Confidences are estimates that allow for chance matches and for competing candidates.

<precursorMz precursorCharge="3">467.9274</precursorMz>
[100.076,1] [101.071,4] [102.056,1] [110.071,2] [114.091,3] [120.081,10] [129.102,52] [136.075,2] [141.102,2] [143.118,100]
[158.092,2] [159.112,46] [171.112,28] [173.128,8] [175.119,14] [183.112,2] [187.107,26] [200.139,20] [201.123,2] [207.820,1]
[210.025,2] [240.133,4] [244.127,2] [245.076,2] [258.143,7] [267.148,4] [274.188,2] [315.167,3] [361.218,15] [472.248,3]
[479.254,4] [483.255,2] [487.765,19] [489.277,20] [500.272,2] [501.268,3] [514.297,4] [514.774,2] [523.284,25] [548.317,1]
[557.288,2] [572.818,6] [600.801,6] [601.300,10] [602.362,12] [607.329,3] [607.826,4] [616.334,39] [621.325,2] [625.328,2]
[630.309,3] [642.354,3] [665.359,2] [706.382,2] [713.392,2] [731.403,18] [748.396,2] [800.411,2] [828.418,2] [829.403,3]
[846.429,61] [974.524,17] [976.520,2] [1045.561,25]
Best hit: AVSVAKDELQSVR 99%
PTMs: none
Formula: C59H104N18O21
Share of listed intensity explained: 80%
Bonds covered: 11 of 12
Taxon: Amycolatopsis mediterranei
Explained peaks:
[100.076,1][n/a] [101.071,4][immonium Q] [102.056,1][immonium E] [110.071,2][n/a] [114.091,3][n/a] [120.081,10][n/a] [129.102,52][n/a] [136.075,2][n/a] [141.102,2][n/a] [143.118,100][a(2)]
[158.092,2][y(1)-17] [159.112,46][int. VS-28] [171.112,28][b(2)] [173.128,8][n/a] [175.119,14][y(1)] [183.112,2][n/a] [187.107,26][int. VS] [200.139,20][int. AK] [201.123,2][n/a] [207.820,1][n/a]
[210.025,2][n/a] [240.133,4][b(3)-18] [244.127,2][int. KD] [245.076,2][int. DE] [258.143,7][b(3)] [267.148,4][n/a] [274.188,2][y(2)] [315.167,3][int. AKD] [361.218,15][y(3)] [472.248,3][y(4)-17]
[479.254,4][y(8)-17^2+] [483.255,2][n/a] [487.765,19][y(8)^2+] [489.277,20][y(4)] [500.272,2][n/a] [501.268,3][n/a] [514.297,4][n/a] [514.774,2][y(9)-17^2+] [523.284,25][y(9)^2+] [548.317,1][n/a]
[557.288,2][n/a] [572.818,6][y(10)^2+] [600.801,6][n/a] [601.300,10][n/a] [602.362,12][y(5)] [607.329,3][y(11)-18^2+] [607.826,4][y(11)-17^2+] [616.334,39][y(11)^2+] [621.325,2][n/a] [625.328,2][n/a]
[630.309,3][n/a] [642.354,3][n/a] [665.359,2][n/a] [706.382,2][n/a] [713.392,2][y(6)-18] [731.403,18][y(6)] [748.396,2][n/a] [800.411,2][b(8)] [828.418,2][y(7)-18] [829.403,3][y(7)-17]
[846.429,61][y(7)] [974.524,17][y(8)] [976.520,2][n/a] [1045.561,25][y(9)]

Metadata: The specimen is from Amycolatopsis mediterranei S699. Proteome profiling compares wild type Amycolatopsis mediterranei S699 with the mutant DCO#34, which produces 24-desmethylrifamycin B, at 42 h and 96 h of growth to study how rifamycin and its analog are made. A strain that does not produce the analog serves as negative control. Conditions of this sample: material: cells. Protein digestion was performed with trypsin. Spectra from Q Exactive.